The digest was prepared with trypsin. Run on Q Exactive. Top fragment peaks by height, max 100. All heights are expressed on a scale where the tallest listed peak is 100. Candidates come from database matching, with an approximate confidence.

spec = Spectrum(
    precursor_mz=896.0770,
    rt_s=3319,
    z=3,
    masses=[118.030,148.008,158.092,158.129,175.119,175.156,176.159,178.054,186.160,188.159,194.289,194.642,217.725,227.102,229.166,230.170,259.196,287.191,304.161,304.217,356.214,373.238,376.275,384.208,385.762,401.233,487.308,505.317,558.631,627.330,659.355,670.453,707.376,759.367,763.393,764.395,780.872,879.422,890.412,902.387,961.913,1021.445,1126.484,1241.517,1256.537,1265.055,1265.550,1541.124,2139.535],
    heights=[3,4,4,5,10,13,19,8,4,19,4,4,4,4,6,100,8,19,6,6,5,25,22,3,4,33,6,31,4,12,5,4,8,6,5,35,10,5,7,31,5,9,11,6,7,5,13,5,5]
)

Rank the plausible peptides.
[+229.1629]-GNPEC[+57.0215]DGK[+229.1629]EDC[+57.0215]SDGSDEK[+229.1629], probability 99%

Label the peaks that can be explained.
y1+ +K[+229.1629] at 376.275, y2+ +E at 505.317, y4+ +SD at 707.376, y5+ +G at 764.395, y6+ +D at 879.422, y8+ +C[+57.0215]S at 1126.484, y9+ +D at 1241.517, b1+ +[+229.1629]-G at 287.191, b2+ +N at 401.233, b4+ +PE at 627.330, b6+ +C[+57.0215]D at 902.387, b10++ at 780.872, b13++ +C[+57.0215]SD at 961.913, y2-H2O+ at 487.308, y14-H2O++ at 1021.445, b2-NH3+ at 384.208, a1+ at 259.196, a2+ at 373.238, int. PE at 227.102, int. DGK[+229.1629]E at 659.355, intact tag at 230.170

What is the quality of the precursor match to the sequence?
-0.4 ppm, based on a calculated m/z of 896.0774.

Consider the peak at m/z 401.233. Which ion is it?
Peak at m/z 401.233, assigned b2+: the first 2 residues (GN), charge 1+.

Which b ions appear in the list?
b1, b2, b4, b6, b10 and b13.